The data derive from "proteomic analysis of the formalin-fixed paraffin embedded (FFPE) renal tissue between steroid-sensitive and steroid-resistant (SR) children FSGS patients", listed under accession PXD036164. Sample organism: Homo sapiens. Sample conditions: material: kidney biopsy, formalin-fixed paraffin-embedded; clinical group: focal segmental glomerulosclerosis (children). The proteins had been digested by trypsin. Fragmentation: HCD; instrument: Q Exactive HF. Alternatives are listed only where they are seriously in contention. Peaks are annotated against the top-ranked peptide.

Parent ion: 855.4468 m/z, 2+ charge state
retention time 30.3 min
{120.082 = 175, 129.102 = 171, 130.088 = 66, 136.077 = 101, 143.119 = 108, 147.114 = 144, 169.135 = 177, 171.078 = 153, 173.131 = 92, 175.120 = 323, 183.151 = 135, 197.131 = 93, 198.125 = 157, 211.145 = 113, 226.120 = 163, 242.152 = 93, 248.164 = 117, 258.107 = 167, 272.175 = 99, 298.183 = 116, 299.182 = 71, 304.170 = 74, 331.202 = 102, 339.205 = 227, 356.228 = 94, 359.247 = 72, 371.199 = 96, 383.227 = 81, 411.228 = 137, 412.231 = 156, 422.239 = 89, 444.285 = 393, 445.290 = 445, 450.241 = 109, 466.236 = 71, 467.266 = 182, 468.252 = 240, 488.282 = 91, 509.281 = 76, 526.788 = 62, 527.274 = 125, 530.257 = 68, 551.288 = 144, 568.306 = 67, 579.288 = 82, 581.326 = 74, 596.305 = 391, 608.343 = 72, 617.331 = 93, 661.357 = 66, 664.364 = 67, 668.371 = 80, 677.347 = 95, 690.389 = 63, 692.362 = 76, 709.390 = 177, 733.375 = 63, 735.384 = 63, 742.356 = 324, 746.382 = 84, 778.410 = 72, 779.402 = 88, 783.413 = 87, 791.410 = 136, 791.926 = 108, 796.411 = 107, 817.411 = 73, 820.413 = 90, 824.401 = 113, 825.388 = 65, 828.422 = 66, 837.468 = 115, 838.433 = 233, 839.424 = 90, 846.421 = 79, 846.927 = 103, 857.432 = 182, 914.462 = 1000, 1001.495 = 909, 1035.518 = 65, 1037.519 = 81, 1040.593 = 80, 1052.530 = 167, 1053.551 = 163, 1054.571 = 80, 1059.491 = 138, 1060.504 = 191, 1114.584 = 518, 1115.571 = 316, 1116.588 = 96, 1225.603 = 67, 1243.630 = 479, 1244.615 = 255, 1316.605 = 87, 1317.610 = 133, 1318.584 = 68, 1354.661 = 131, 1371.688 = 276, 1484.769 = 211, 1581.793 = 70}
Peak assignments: 175.120 y1 | 359.247 y3 | 488.282 y4 | 617.331 y5 | 746.382 y6 | 817.411 y7 | 914.462 y8 | 1001.495 y9 | 1114.584 y10 | 1243.630 y11 | 1371.688 y12 | 1484.769 y13 | 1581.793 y14 | 791.410 y14 2+ | 226.120 b2 | 339.205 b3 | 467.266 b4 | 596.305 b5 | 709.390 b6 | 796.411 b7 | 1225.603 y11-H2O | 1354.661 y12-NH3 | 677.347 y12-H2O 2+ | 450.241 b4-NH3 | 579.288 b5-NH3 | 692.362 b6-NH3 | 778.410 b7-H2O | 779.402 b7-NH3 | 198.125 a2 | 846.927 precursor-NH3 2+ | 183.151 int PL-CO | 211.145 int PL | 242.152 int LQ | 468.252 int PLQE | 668.371 int PLQELS
Peptide: (+57.02)-APLQELSPAEEEALR
Conf.: 80%
Measured neutral mass: 1708.879 Da